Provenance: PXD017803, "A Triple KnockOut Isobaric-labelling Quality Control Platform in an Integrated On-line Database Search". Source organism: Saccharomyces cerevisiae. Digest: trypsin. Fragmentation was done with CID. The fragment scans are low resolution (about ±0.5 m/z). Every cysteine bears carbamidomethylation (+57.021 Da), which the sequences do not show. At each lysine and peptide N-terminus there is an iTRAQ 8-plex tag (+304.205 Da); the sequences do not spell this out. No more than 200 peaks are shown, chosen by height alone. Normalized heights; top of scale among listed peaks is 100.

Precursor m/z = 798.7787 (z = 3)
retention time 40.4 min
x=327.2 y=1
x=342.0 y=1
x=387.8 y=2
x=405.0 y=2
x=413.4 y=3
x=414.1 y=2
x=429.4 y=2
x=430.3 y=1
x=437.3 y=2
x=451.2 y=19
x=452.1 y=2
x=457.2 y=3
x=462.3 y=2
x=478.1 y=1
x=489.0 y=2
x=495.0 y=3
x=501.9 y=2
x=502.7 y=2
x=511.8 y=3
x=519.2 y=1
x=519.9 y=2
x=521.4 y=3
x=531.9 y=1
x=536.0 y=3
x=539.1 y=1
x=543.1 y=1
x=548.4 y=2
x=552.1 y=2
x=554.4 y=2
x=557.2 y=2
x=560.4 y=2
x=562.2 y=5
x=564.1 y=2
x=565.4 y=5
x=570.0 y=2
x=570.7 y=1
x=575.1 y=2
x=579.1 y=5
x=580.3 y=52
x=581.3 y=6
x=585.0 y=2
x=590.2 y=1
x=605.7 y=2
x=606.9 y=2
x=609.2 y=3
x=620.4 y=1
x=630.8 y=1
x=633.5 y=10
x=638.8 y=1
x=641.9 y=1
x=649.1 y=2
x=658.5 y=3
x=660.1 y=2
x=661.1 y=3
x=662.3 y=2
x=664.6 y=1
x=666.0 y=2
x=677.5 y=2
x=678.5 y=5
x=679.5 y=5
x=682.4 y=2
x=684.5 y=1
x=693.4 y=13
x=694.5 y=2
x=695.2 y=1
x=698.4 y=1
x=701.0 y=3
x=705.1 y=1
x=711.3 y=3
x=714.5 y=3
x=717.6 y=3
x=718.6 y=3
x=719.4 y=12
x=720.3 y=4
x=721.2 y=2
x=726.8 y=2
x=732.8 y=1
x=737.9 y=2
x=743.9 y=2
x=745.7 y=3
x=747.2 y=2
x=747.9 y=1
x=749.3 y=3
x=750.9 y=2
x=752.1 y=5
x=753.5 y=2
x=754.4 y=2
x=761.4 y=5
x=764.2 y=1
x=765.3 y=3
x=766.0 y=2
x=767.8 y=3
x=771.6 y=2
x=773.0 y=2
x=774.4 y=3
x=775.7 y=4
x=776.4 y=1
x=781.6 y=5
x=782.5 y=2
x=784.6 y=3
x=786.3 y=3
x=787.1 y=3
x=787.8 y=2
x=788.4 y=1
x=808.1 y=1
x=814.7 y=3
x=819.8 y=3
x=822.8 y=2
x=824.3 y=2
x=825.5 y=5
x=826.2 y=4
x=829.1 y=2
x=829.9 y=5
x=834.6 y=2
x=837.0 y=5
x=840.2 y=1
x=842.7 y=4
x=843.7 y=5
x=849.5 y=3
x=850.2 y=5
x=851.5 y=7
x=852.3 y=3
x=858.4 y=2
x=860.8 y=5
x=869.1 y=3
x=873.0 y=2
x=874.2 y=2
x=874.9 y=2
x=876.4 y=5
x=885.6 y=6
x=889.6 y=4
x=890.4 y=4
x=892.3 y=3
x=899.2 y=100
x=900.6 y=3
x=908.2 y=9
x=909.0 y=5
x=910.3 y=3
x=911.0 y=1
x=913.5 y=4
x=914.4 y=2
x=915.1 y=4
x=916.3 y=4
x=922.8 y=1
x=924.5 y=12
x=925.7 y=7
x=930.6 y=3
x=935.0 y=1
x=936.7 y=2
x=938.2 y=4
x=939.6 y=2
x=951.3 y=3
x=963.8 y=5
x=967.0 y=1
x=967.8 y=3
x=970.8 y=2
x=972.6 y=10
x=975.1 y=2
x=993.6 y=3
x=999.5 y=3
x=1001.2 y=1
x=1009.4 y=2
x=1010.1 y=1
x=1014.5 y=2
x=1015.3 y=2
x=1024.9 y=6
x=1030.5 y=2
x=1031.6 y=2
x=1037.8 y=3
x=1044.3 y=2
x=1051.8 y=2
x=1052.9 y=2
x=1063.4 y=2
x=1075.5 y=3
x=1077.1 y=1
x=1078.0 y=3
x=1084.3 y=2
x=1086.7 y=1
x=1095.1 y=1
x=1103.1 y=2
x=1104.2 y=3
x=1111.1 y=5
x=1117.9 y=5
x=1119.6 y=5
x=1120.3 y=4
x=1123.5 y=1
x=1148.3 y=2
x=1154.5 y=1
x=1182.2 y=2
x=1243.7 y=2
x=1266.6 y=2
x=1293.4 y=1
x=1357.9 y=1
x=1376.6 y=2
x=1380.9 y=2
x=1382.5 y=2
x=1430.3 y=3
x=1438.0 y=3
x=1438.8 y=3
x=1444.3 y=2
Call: PYLFVLNNDGYTIEK (99%)
Modifications: only the fixed ones; Calculated monoisotopic mass: 2393.3092 Da; Precursor error: +2.1 ppm; Intensity explained: 36%; Neutral mass: 2393.314 Da; Residues the ladder does not order: P1-L3, L6-N8, D9-G10, Y11-T12
Identified fragments: [(451.2, "y1"), (452.1, "y1 iso1"), (580.3, "y2"), (581.3, "y2 iso1"), (633.5, "b8++"), (678.5, "b3"), (693.4, "y3"), (694.5, "y3 iso1"), (719.4, "b10++"), (825.5, "b4"), (899.2, "b13-H2O++"), (908.2, "b13++"), (924.5, "b5"), (925.7, "b5 iso1"), (972.6, "b14++")]